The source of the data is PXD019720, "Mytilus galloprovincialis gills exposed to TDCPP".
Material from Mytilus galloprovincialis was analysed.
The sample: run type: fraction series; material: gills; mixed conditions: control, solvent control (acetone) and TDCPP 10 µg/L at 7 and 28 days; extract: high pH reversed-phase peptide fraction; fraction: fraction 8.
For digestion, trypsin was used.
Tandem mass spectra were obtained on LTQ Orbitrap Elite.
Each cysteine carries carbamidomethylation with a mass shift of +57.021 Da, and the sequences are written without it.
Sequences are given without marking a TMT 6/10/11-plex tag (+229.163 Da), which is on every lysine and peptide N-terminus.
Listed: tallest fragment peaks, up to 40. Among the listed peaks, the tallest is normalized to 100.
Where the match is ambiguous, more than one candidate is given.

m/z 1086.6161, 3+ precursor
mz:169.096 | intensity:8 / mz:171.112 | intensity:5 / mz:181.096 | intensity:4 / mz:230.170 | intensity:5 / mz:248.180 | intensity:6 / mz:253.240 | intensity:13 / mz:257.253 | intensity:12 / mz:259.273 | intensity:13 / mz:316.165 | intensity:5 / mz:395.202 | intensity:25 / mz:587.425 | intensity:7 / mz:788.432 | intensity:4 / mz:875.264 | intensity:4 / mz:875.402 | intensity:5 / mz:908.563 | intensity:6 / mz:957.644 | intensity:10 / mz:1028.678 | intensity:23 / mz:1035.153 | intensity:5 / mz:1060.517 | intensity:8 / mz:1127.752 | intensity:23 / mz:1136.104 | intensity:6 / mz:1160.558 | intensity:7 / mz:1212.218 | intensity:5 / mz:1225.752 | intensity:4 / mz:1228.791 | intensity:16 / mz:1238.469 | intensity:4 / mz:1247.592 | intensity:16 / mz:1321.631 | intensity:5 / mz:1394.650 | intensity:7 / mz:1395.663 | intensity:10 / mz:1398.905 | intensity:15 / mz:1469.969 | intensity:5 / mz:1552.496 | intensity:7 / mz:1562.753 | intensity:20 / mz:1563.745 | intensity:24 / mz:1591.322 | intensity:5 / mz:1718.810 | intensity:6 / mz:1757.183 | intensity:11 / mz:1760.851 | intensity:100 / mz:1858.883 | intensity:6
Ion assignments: 1760.851 y16 | 395.202 y3 | 1563.745 y14 isotope | 1127.752 b7 | 1028.678 b6 | 1562.753 y14 | 1247.592 y11 | 1228.791 b8 | 1398.905 b10 | 1395.663 y12 isotope | 957.644 b5 | 169.096 int(PA) | 587.425 b1 | 1160.558 y10 | 1394.650 y12 | 875.402 y7 | 230.170 tag ion | 316.165 int(PAF) | 171.112 int(VA)
Leading candidate: KVVATAVTLGVPTPAFSTALAFFDGYR - 99%
Modifications: only the fixed ones; Elemental formula: C148[13C]8H243N33[15N]2O40; Calculated mass: 3256.8266 Da; Error: -0.0 ppm; Bonds covered: 13 of 26; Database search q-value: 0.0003; From protein: 6-phosphogluconate dehydrogenase, decarboxylating (MGAL_10B021916, A0A8B6H4C2); Protein positions: 454-480; Protein's organism: Mytilus galloprovincialis; Neutral mass: 3256.826 Da; Residues whose order the peaks leave open: V2-T5, L9-G10, P12-T13, P14-A15, T18-L20, A21-D24, G25-R27